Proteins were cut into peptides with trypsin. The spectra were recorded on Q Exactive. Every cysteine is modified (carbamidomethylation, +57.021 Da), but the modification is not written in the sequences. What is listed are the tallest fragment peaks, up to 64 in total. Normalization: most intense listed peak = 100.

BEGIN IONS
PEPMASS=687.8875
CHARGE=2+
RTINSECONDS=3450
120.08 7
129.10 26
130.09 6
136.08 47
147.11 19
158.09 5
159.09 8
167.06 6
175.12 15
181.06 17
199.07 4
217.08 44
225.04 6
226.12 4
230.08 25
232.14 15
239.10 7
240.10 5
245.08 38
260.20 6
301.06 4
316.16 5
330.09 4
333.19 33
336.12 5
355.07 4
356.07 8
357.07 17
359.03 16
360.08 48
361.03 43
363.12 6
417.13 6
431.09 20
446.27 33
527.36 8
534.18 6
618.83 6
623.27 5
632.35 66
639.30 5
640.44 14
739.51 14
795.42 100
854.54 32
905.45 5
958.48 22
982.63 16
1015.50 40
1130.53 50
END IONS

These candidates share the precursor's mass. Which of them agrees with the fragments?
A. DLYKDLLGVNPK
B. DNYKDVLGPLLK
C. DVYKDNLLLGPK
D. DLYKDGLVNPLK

Answer: B
Totals of matched b and y ions: 1 for A, 8 for B, 3 for C and 2 for D.

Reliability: confident, 99%
Matched peaks: [(136.08, "imm Y"), (854.54, "y8"), (129.10, "y1-H2O"), (230.08, "b2"), (147.11, "y1"), (982.63, "y9"), (739.51, "y7"), (640.44, "y6"), (527.36, "y5"), (260.20, "y2"), (130.09, "y1-NH3")]
Likely interfering peptide: DEDGYYWITGR, charge 2, m/z 687.80; its peaks: y1 175.12, y2 232.14, b2 245.08, y3 333.19, b4 417.13, y4 446.27, y5 632.35, y6 795.42, y7 958.48, y8 1015.50, y9 1130.53